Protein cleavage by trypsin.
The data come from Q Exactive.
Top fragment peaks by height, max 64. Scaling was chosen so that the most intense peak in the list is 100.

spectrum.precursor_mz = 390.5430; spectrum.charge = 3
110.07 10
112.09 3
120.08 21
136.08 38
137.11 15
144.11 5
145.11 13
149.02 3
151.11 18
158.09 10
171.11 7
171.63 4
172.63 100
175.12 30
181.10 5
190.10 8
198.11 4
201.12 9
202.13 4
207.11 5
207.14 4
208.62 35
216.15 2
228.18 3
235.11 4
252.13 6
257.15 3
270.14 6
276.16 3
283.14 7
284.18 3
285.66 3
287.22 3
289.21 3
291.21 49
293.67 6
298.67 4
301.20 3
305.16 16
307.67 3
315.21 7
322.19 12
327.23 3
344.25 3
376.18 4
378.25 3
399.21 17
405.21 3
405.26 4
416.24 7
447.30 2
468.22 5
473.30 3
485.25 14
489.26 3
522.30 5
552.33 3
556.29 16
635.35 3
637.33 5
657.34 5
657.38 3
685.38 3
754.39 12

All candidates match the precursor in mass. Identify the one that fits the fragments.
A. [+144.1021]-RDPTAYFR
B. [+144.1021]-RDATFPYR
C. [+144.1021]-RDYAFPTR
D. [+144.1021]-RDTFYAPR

(A)

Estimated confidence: high, 99%
Peak identities: 112.09: immonium R-NH3; 120.08: immonium F; 136.08: immonium Y; 145.11: tag ion; 151.11: b1²⁺; 158.09: y1-NH3; 175.12: y1; 207.11: int(AY-CO); 208.62: b2²⁺; 235.11: int(AY); 252.13: y6³⁺; 257.15: b3²⁺; 270.14: int(PTA); 298.67: b4-H2O²⁺; 305.16: y2-NH3; 307.67: b4²⁺; 322.19: y2; 399.21: b2-NH3; 416.24: b2; 468.22: y3-NH3; 485.25: y3; 556.29: y4; 657.34: y5; 657.38: a5; 685.38: b5; 754.39: y6